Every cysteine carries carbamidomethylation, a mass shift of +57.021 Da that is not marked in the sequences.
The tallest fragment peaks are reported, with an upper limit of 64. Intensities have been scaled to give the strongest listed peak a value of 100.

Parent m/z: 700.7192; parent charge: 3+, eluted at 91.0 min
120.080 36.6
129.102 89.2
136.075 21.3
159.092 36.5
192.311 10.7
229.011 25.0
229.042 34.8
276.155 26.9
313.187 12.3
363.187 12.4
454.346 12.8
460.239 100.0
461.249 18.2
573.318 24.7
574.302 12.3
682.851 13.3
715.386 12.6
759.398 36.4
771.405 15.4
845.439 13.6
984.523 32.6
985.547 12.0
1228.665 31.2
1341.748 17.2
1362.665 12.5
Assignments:
120.080 → imm(F)
159.092 → imm(W)
276.155 → y2
313.187 → int. PSK
363.187 → y3
454.346 → b4
460.239 → y4
573.318 → y5
759.398 → y6
984.523 → b9
1228.665 → b11
1341.748 → b12
Candidates, best first:
1. KLVIEEQSGPFIWIPSKE 0.90
Mods: none
Molecular formula: C99H154N22O28
Calculated mass: 2099.1303 Da
Matched intensity: 57%
Bonds covered: 8 of 17
Protein match: Disks large homolog 2 (DLG2, Q15700)
Taxon: Homo sapiens
Neutral mass: 2099.136 Da

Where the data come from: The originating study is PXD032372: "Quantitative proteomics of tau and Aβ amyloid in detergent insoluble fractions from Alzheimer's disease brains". The specimen is from Homo sapiens. Sample conditions: material: frontal cortex; clinical group: Alzheimer's disease. Proteins were subjected to digestion with Lys-N. Instrument: Orbitrap Eclipse (fragmentation by HCD).